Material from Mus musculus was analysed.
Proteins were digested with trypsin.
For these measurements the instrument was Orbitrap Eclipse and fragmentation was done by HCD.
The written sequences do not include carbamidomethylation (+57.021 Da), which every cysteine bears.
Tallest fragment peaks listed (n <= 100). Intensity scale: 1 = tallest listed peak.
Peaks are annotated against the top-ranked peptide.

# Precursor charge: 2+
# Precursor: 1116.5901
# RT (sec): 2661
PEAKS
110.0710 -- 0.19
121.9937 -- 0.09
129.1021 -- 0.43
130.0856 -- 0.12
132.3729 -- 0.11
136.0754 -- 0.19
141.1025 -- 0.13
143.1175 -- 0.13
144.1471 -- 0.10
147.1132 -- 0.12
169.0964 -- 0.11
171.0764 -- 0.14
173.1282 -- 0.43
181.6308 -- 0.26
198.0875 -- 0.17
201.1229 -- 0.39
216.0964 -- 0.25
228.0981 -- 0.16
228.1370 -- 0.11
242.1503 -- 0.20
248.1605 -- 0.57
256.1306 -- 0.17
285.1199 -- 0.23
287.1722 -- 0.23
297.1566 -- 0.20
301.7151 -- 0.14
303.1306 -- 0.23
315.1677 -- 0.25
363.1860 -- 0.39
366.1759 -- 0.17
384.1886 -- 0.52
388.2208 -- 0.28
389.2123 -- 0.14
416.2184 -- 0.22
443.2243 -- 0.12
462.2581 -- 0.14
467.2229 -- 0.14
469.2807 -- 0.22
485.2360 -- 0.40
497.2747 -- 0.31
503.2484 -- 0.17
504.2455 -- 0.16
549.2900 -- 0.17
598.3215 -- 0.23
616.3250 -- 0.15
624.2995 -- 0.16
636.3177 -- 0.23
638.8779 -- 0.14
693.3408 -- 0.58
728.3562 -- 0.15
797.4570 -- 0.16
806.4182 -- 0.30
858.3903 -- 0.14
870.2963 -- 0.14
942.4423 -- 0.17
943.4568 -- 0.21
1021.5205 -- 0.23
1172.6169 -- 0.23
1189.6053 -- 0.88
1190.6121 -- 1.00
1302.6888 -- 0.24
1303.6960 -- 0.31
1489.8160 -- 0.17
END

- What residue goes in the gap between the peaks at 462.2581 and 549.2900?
  A difference of 87.0319 is observed; it matches serine (S), residue mass 87.0320.

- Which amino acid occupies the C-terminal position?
  It is lysine (K).

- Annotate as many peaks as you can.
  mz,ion
147.1132,y1
248.1605,y2
363.1860,y3
462.2581,y4
549.2900,y5
636.3177,y6
693.3408,y7
806.4182,y8
1021.5205,y10
1189.6053,y12
1302.6888,y13
201.1229,b2
503.2484,b6
616.3250,b7
129.1021,y1-18
130.0856,y1-17
485.2360,b6-18
598.3215,b7-18
173.1282,a2
256.1306,int PAS
297.1566,int QSV-18
303.1306,int TSGG
315.1677,int QSV
384.1886,int PASQ
497.2747,int PASQL
1190.6121,y12 isotope
1303.6960,y13 isotope

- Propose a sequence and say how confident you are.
  TVTSGGIQSVLPASQLGSSVDTK
Assignment confidence: 99%